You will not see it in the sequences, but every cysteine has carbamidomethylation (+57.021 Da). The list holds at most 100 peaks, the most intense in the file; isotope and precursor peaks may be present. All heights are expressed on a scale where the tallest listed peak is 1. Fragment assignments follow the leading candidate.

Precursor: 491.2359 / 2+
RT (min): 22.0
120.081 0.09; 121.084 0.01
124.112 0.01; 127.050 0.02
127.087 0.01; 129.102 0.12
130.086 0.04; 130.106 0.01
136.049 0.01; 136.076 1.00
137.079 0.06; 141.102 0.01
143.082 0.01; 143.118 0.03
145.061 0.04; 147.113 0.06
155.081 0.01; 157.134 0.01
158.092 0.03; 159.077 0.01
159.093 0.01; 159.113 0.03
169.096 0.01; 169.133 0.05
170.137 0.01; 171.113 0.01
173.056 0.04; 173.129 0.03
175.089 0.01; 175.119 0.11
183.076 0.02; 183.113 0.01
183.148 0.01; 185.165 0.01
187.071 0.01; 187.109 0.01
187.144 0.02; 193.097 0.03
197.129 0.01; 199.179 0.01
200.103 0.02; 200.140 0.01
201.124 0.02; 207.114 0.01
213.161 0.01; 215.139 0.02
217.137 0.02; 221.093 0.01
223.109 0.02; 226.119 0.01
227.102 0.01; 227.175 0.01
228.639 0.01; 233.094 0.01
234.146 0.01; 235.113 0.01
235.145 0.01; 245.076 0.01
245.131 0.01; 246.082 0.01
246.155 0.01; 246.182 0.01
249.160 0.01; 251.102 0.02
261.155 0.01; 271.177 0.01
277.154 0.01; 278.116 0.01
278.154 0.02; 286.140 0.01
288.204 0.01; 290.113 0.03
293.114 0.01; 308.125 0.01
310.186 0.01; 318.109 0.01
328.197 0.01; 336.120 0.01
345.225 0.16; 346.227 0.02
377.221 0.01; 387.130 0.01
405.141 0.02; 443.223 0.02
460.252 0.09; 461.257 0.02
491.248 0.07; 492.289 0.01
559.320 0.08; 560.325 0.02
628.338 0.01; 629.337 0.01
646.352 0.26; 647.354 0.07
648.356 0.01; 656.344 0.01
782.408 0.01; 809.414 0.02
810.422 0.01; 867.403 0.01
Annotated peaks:
imm. Y	136.076
imm. Y iso1	137.079
int GL-CO	143.118
a2	145.061
y1-NH3	158.092
int SV-CO	159.113
int SV-H2O	169.096
int GL	171.113
b2	173.056
y1	175.119
int SV	187.109
int GY-CO	193.097
int GY	221.093
int YS-CO	223.109
int YS-H2O	233.094
int YS	251.102
y2-NH3	271.177
int DGL	286.140
y2	288.204
a3	308.125
b3-H2O	318.109
y3-NH3	328.197
b3	336.120
y3	345.225
y3 iso1	346.227
b4-H2O	405.141
y4-NH3	443.223
y4	460.252
y4 iso1	461.257
y5	559.320
y5 iso1	560.325
y6-H2O	628.338
y6-H2O iso1	629.337
y6	646.352
y6 iso1	647.354
y6 iso2	648.356
y7	809.414
y7 iso1	810.422
First choice: DGYSVDGLR [firm]
Molecular formula: C41H64N12O16
Theoretical neutral mass: 980.4563 Da
Error: +0.9 ppm
Precursor neutral mass: 980.457 Da

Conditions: Protease used: trypsin. Fragmentation: HCD; instrument: Q Exactive HF.